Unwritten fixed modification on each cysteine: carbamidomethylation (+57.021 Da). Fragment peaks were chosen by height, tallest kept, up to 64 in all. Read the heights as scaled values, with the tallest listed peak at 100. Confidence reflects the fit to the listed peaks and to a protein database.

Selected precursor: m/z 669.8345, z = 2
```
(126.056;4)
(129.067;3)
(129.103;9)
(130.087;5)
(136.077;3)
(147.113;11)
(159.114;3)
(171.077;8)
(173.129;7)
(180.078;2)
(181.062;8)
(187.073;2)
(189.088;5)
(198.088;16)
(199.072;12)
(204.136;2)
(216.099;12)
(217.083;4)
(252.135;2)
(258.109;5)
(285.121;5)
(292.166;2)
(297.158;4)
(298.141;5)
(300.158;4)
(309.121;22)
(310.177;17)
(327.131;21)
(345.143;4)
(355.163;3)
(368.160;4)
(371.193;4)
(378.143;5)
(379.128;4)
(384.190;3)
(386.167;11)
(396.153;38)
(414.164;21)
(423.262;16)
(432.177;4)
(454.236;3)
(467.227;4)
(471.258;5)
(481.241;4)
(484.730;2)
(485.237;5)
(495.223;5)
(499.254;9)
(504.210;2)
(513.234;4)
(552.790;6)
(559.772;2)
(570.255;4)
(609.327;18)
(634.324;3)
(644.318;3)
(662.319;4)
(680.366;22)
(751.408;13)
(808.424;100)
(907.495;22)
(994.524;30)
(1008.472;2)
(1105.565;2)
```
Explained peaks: 147.113 y1 | 310.177 y2 | 423.262 y3 | 609.327 y5 | 680.366 y6 | 751.408 y7 | 808.424 y8 | 907.495 y9 | 994.524 y10 | 217.083 b2 | 345.143 b3 | 432.177 b4 | 129.103 y1-H2O | 130.087 y1-NH3 | 292.166 y2-H2O | 1105.565 y11-NH3 | 552.790 y11-H2O^2+ | 199.072 b2-H2O | 327.131 b3-H2O | 414.164 b4-H2O | 513.234 b5-H2O | 570.255 b6-H2O | 189.088 a2 | 129.067 int GA | 187.073 int GE | 198.088 int SQ-H2O | 216.099 int SQ | 258.109 int AGE | 300.158 int GEL | 371.193 int AGEL | 136.077 immonium Y
Best match: ESQSVGAAGELYK (near certain)
Mods: none | Molecular formula: C57H91N15O22 | Explained intensity: 68% | Protein match: EMBRYO DEFECTIVE 3147 (EMB3147, Q8RU07) | Taxon: Arabidopsis thaliana

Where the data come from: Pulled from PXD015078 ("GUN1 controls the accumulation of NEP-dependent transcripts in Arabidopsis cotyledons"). Sample species: Arabidopsis thaliana. Sample details: strain: Col-0; genotype: wild type; material: seedlings (cotyledons); treatment: lincomycin; time: 6 days after sowing; extract: soluble protein fraction. For digestion, trypsin was used. Data were collected on Q Exactive.